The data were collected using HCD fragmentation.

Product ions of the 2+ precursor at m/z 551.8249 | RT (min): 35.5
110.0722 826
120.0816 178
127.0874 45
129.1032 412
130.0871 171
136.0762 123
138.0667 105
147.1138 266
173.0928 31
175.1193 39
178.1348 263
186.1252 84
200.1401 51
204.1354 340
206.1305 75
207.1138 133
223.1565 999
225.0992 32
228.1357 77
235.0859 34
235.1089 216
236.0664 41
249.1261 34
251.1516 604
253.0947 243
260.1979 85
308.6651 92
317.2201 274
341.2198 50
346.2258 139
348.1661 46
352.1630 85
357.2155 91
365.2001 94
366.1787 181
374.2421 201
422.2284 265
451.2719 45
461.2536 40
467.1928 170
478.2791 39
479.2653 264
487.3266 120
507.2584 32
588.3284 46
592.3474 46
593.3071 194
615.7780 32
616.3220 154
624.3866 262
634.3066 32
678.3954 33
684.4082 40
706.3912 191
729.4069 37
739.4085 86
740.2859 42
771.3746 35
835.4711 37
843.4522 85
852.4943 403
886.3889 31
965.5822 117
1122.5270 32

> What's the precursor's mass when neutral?
The neutral mass is 1101.635 Da, from (m/z − 1.00728) × 2.

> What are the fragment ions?
147.1138 [y1]; 260.1979 [y2]; 374.2421 [y3]; 487.3266 [y4]; 624.3866 [y5]; 739.4085 [y6]; 852.4943 [y7]; 965.5822 [y8]; 251.1516 [b2]; 479.2653 [b4]; 616.3220 [b5]; 308.6651 [b5(2+)]; 729.4069 [b6]; 843.4522 [b7]; 422.2284 [b7(2+)]; 129.1032 [y1-H2O]; 130.0871 [y1-NH3]; 357.2155 [y3-NH3]; 835.4711 [y7-NH3]; 346.2258 [b3-H2O]; 461.2536 [b4-H2O]; 223.1565 [a2]; 451.2719 [a4]; 588.3284 [a5]; 200.1401 [internal-LN-CO]; 225.0992 [internal-DH-CO]; 228.1357 [internal-LN]; 253.0947 [internal-DH]; 341.2198 [internal-LNL]; 366.1787 [internal-LDH]; 478.2791 [internal-HLNL]; 110.0722 [Imm-H]

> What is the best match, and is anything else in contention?
HILDHLNLK
Est. probability: 99%